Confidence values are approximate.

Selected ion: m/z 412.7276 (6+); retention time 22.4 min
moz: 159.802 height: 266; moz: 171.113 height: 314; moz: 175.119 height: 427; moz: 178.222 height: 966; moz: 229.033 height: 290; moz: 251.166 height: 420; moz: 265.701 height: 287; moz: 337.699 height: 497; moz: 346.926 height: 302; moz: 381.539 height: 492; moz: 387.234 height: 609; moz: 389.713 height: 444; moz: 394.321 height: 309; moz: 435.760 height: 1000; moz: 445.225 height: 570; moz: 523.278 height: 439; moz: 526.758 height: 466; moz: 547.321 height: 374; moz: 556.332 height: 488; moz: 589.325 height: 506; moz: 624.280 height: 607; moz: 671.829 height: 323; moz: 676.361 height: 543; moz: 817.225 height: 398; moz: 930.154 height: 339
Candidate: LKAAGHEAVC[+57.0215]VSHQLPVETLRR [strong, 90%]
PTMs: carbamidomethylation on C10; Elemental formula: C106H179N35O31S; Calculated monoisotopic mass: 2470.3227 Da; Precursor mass error: -0.3 ppm; Intensity explained: 33%; Bonds covered: 6 of 21; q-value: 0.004; Species: Mycolicibacterium smegmatis; Neutral mass: 2470.322 Da
Peaks accounted for: 435.760 y7++ | 387.234 y6++ | 337.699 y5++ | 556.332 y9++ | 389.713 b8++ | 175.119 y1 | 547.321 y9-H2O++

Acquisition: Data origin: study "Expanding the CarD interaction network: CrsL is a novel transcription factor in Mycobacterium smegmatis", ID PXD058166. The material is from Mycolicibacterium smegmatis. Anti-FLAG M2 resin immunoprecipitation from lysates, elution with 3x FLAG peptide, tryptic digestion; nanoLC on Acclaim PepMap100 50 cm column coupled to Orbitrap Fusion Lumos, label-free. The sample was digested using trypsin. The fragmentation method was HCD, and the measurements were made on Orbitrap Fusion Lumos.